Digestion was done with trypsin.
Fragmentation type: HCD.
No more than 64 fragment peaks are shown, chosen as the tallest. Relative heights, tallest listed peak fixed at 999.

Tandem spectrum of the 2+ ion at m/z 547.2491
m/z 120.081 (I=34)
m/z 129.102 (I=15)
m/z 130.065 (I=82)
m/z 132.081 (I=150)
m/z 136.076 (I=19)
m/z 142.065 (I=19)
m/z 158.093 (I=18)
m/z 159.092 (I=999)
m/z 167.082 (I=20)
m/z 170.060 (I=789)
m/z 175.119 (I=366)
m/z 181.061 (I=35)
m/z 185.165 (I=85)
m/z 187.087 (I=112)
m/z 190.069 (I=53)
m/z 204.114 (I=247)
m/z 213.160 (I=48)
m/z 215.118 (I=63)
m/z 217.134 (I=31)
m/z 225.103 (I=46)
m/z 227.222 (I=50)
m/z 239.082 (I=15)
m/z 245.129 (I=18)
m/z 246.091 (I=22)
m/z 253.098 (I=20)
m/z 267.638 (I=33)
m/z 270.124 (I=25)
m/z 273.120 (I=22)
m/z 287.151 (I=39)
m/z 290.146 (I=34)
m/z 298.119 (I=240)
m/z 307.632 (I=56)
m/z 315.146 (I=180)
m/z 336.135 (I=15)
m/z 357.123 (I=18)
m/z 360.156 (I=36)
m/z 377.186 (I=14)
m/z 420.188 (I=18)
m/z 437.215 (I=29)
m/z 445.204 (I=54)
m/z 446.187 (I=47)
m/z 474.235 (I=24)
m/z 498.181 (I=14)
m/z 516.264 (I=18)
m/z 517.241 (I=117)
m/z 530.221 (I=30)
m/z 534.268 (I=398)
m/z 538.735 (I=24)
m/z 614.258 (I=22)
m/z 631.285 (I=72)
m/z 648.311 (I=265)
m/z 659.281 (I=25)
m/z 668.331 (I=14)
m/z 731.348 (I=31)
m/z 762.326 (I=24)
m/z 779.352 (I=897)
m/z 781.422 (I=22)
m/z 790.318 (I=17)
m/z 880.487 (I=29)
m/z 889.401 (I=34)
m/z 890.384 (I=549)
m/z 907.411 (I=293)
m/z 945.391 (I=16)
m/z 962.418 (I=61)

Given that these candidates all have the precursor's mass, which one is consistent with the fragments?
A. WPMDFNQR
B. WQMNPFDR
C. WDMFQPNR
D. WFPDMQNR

B
Totals of matched b and y ions: 2 for A, 10 for B, 2 for C and 2 for D.

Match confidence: 0.99
Explained peaks: 120.081: imm F; 158.093: y1-NH3; 159.092: imm W; 175.119: y1; 217.134: internal-PF-CO; 245.129: internal-PF; 246.091: internal-MN; 267.638: y4 2+; 273.120: y2-NH3; 287.151: a2; 290.146: y2; 298.119: b2-NH3; 315.146: b2; 360.156: internal-PFD; 420.188: y3-NH3; 437.215: y3; 445.204: y7-H2O 2+; 446.187: b3; 517.241: y4-NH3; 534.268: y4; 538.735: p-NH3 2+; 631.285: y5-NH3; 648.311: y5; 762.326: y6-NH3; 779.352: y6; 889.401: y7-H2O; 890.384: y7-NH3; 907.411: y7